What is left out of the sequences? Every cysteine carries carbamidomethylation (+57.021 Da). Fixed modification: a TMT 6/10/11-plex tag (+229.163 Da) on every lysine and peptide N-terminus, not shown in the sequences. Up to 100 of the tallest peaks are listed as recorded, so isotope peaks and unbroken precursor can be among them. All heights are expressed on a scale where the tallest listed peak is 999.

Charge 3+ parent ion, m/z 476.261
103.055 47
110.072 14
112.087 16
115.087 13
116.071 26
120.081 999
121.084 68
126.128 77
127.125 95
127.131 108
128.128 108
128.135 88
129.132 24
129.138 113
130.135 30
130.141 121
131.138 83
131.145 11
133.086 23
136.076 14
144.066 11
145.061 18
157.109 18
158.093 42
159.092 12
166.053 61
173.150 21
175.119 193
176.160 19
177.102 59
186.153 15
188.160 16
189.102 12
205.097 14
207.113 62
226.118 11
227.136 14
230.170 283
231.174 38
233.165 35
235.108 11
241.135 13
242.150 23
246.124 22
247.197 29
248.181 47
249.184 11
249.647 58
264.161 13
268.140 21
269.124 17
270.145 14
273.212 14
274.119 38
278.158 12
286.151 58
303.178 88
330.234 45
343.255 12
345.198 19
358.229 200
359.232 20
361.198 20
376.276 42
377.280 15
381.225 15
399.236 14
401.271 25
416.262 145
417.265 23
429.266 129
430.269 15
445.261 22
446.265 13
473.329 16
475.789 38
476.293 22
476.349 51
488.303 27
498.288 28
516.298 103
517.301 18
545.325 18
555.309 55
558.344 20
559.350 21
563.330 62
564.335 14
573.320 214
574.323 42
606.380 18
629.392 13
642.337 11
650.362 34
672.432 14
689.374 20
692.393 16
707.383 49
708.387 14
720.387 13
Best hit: QASGFGSFLQR
Probability correct: 99%
Modified residues: only the fixed ones
Elemental formula: C61[13C]4H100N17[15N]O18
Monoisotopic mass: 1425.7568 Da
Intensity explained: 80%
Backbone bonds with an ion: 10 of 10
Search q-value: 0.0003
Precursor neutral mass: 1425.761 Da
Identified fragments: R-NH3 immonium (112.087) | F immonium (120.081) | F immonium isotope (121.084) | reporter ion (126.128) | reporter ion (127.125) | reporter ion (127.131) | reporter ion (128.128) | reporter ion (128.135) | reporter ion (129.132) | reporter ion (129.138) | reporter ion (130.135) | reporter ion (130.141) | reporter ion (131.138) | reporter ion (131.145) | internal SG (145.061) | y1-H2O (157.109) | y1-NH3 (158.093) | y1 (175.119) | internal GF-CO (177.102) | internal GF (205.097) | internal SF-CO (207.113) | intact tag (230.170) | intact tag isotope (231.174) | internal SF (235.108) | internal LQ (242.150) | y2-NH3 (286.151) | y2 (303.178) | a1 (330.234) | b1 (358.229) | b1 isotope (359.232) | y3-NH3 (399.236) | a2 (401.271) | y3 (416.262) | y3 isotope (417.265) | b2 (429.266) | b2 isotope (430.269) | a3 (488.303) | b3-H2O (498.288) | b3 (516.298) | b3 isotope (517.301) | a4 (545.325) | b4-H2O (555.309) | y4 (563.330) | y4 isotope (564.335) | b4 (573.320) | b4 isotope (574.323) | y5 (650.362) | y6-H2O (689.374) | a5 (692.393) | y6 (707.383) | y6 isotope (708.387) | b5 (720.387)

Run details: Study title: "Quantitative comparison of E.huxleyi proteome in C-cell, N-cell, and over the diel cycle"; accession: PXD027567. The analysed material came from Emiliania huxleyi. The sample was digested using trypsin. Precursors were fragmented using HCD; instrument: Q Exactive HF.